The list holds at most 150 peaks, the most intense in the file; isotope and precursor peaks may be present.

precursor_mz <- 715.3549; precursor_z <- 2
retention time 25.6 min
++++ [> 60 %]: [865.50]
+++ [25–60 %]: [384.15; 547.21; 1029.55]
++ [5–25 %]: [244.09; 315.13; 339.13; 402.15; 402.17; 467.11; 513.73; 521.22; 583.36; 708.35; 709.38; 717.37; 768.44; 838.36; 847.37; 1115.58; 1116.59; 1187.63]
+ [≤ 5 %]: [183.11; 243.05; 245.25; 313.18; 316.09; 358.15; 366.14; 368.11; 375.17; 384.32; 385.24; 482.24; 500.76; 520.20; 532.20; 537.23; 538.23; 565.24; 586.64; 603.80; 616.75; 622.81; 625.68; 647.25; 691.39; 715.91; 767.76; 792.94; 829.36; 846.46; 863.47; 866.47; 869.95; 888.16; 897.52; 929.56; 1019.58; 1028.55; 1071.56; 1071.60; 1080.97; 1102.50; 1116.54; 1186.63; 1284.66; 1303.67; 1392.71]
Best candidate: [Carbamidomethyl]-ADASYPNAPTPIR 65% or AD[Carbamidomethyl]ASYPNAPTPIR 10%
The peaks do not settle the modification site.
Annotated peaks, taking the likeliest candidate: 865.50 y8; 384.15 b4-H2O; 547.21 b5-H2O; 315.13 b3; 583.36 y5; 768.44 y7; 1115.58 y10; 244.09 b2; 402.17 b4; 847.37 b8; 1116.59 y10 M+1; 375.17 int(YPN); 1028.55 y9; 565.24 b5; 1186.63 y11; 829.36 b8-H2O; 1284.66 y12-NH3; 537.23 a5

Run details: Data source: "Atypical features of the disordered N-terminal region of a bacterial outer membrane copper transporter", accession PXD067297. The sample was prepared from Caulobacter vibrioides NA1000. The sample: strain: NA1000; medium: PYE. Digestion was done with trypsin. The experiment used timsTOF Pro as its mass spectrometer.